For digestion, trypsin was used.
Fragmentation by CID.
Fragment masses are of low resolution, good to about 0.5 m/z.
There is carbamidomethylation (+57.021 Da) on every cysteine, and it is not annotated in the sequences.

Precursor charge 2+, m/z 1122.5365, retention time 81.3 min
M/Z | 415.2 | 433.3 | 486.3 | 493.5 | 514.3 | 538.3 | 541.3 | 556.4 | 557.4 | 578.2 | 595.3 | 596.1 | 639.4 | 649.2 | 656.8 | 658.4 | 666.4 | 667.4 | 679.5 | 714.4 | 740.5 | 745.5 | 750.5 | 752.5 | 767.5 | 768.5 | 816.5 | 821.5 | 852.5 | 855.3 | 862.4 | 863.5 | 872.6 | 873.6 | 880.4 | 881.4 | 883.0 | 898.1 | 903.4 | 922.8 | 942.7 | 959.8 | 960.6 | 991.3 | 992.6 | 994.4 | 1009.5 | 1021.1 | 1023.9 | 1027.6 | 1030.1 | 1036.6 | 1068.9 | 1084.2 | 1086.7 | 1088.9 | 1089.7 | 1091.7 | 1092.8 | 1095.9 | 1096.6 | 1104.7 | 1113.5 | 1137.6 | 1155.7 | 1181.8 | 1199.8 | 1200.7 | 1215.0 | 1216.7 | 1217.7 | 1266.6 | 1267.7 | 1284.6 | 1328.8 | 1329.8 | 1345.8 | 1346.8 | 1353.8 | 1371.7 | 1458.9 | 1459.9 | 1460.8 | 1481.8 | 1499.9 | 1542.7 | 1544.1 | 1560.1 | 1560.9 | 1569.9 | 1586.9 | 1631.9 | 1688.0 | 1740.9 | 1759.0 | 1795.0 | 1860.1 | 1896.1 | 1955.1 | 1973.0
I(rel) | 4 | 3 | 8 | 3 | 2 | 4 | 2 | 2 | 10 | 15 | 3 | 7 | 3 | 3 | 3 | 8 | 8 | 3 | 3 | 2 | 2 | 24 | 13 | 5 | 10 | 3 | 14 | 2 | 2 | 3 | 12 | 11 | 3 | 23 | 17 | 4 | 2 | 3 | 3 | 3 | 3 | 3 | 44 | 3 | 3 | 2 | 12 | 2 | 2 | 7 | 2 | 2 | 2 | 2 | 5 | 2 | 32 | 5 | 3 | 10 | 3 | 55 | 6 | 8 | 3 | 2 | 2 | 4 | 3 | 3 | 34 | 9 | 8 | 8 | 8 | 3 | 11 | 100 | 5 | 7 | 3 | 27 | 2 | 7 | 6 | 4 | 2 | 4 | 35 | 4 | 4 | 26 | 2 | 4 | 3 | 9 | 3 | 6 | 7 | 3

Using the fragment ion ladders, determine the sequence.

The neutral mass calculated from the precursor m/z 1122.5365 and charge 2+ is 2243.058 Da.

Beginning at water plus a proton (19.018), read the y ions from the C-terminus:
y? 486.3: +467.3 = unidentified residues
y? 557.4: +71.1 = A
y? 658.4: +101.0 = T
y? 745.5: +87.1 = S
y? 816.5: +71.0 = A
y? 873.6: +57.1 = G
y? 960.6: +87.0 = S
y? 1089.7: +129.1 = E
y? 1217.7: +128.0 = K/Q
y? 1346.8: +129.1 = E
y? 1459.9: +113.1 = L/I
y? 1560.9: +101.0 = T
y? 1631.9: +71.0 = A
y? 1795.0: +163.1 = Y
y? 1896.1: +101.1 = T
What is left from the last y ion to MH+: 348.0 = unidentified residues

Beginning at a proton (1.007), read the b ions from the N-terminus:
b? 1027.6: +1026.6 = unidentified residues
b? 1155.7: +128.1 = K/Q
b? 1284.6: +128.9 = E
b? 1371.7: +87.1 = S
b? 1499.9: +128.2 = tentatively K/Q, or A + G, order unknown
b? 1586.9: +87.0 = S
b? 1759.0: +172.1 = tentatively A + T, or D + G, order unknown
b? 1860.1: +101.1 = T
b? 1973.0: +112.9 = L/I
What remains between the final b ion and the whole peptide (MH+, less water)? 253.1 = tentatively P + R, order unknown

Putting the steps together: {348.0}TYATLE(K/Q)ESGASTATL{253.1}. This is not a full sequence. Mass does not tell L from I, so L stands for either.

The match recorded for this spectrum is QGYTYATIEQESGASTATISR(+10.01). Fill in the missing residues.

The gap of 348.0 is QGY, calculated 348.143.
The gap of 253.1 is SR(+10.01), calculated 253.141.
Its calculated mass is 2243.058 Da, and the precursor gives 2243.058.

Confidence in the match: 99%
Peak identities:
mz,ion
433.3,b4-NH3
486.3,y4
557.4,y5
595.3,b5-H2O
658.4,y6
666.4,b6-H2O
745.5,y7
767.5,b7-H2O
816.5,y8
873.6,y9
880.4,b8-H2O
881.4,b8-H2O iso1
898.1,y17^2+
942.7,y10-H2O
960.6,y10
1009.5,b9-H2O
1027.6,b9
1030.1,y19^2+
1089.7,y11
1137.6,b10-H2O
1155.7,b10
1199.8,y12-H2O
1200.7,y12-NH3
1217.7,y12
1266.6,b11-H2O
1284.6,b11
1328.8,y13-H2O
1346.8,y13
1353.8,b12-H2O
1371.7,b12
1459.9,y14
1460.8,y14 iso1
1481.8,b14-H2O
1499.9,b14
1560.9,y15
1586.9,b15
1631.9,y16
1740.9,b17-H2O
1759.0,b17
1795.0,y17
1860.1,b18
1896.1,y18
1973.0,b19